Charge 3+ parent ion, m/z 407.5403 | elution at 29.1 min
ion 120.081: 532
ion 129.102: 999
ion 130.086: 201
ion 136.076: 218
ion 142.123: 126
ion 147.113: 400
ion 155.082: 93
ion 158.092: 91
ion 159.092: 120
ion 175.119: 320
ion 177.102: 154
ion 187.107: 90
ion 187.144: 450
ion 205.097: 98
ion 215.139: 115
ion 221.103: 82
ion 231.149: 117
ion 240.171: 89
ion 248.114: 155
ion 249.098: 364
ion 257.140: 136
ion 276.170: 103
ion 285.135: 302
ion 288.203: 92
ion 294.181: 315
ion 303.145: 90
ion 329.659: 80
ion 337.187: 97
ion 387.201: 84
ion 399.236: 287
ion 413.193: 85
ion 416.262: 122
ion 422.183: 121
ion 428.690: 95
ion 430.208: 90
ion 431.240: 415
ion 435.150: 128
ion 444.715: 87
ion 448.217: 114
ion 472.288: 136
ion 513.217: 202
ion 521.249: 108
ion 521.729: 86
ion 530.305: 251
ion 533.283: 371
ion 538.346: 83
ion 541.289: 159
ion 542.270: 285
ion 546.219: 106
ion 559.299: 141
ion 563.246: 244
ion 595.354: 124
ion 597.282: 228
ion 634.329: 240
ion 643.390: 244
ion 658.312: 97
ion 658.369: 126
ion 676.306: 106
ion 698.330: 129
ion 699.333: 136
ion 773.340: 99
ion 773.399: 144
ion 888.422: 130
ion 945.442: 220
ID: KFGN(+0.98)DVQHFK, high
Molecular formula: C56H81N15O16
Monoisotopic mass: 1219.5986 Da
Error: +0.4 ppm
Backbone bonds with an ion: 8 of 9
Protein: Growth factor receptor-bound protein 2 (GRB2, P62993)
Position in protein: 100-109
Neutral mass: 1219.599 Da
Order not fixed by the main ion series: K1-F2
Explained peaks: y1-H2O = 129.102, Imm-F = 120.081, y3 = 431.240, y1 = 147.113, y2 = 294.181, y4-NH3 = 542.270, b5 = 563.246, y8 = 945.442, y1-NH3 = 130.086, y4-H2O = 541.289, y6 = 773.399, y4 = 559.299, y7 = 888.422, internal FGN(+0.98)D = 435.150, y5 = 658.369, b4 = 448.217, b5-NH3 = 546.219, b2 = 276.170, b7-NH3 = 773.340, b3-H2O++ = 158.092, b4-H2O = 430.208, y7++ = 444.715, internal QHF = 413.193, y6++ = 387.201

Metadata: Sample species: Homo sapiens. Sample details: clinical group: histologically normal; time: adult; material: monocytes; extract: basic reversed-phase peptide fractionation; method: basic reversed-phase fractionation, LTQ Orbitrap Elite; fraction: 22. Method used for fragmentation: HCD.